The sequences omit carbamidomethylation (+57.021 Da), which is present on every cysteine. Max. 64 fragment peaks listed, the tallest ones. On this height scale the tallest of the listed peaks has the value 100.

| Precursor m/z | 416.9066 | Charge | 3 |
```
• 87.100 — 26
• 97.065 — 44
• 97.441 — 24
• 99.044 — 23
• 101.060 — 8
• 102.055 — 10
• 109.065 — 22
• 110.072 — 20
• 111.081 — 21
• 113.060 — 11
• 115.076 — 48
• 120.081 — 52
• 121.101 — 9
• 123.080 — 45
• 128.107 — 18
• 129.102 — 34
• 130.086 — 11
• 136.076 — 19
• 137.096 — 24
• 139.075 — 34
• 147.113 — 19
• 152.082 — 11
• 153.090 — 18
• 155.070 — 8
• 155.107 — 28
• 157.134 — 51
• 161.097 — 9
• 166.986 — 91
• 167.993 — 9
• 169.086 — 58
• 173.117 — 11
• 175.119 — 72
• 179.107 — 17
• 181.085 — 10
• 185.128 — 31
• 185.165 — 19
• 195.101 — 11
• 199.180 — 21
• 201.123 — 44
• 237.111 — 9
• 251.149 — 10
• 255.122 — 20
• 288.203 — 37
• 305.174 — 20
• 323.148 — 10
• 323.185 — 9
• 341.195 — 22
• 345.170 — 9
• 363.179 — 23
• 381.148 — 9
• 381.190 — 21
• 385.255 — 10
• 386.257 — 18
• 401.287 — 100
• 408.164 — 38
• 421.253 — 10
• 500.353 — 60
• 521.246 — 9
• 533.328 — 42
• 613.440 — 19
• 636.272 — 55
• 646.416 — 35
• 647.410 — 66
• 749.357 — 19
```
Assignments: 110.072 is immonium H, 152.082 is a1, 175.119 is y1, 288.203 is y2, 401.287 is y3, 408.164 is b3, 500.353 is y4, 521.246 is b4, 613.440 is y5, 636.272 is b5, 749.357 is b6
Best hit: (ac)-HNNLDLVIIR
Confidence: strong, 85%
Mods: acetylation on the N-terminus | Share of listed intensity explained: 26% | Protein: Isocitrate dehydrogenase [NAD] subunit, mitochondrial (Idh3b, Q91VA7) | Organism: Mus musculus | Observed mass: 1247.698 Da | Order taken from the database: H1-N3

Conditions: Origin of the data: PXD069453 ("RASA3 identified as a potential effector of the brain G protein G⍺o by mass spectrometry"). The origin of the sample is Mus musculus. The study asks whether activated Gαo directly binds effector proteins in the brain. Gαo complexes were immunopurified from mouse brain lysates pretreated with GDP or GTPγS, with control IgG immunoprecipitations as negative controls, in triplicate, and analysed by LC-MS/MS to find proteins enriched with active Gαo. Sample conditions: material: whole brain lysate immunoprecipitate; treatment: anti-Gαo IP, GDP; dose: 100 µM nucleotide; extract: gel plug in-gel tryptic digest. The protease used was trypsin. For these measurements the instrument was Q Exactive Plus.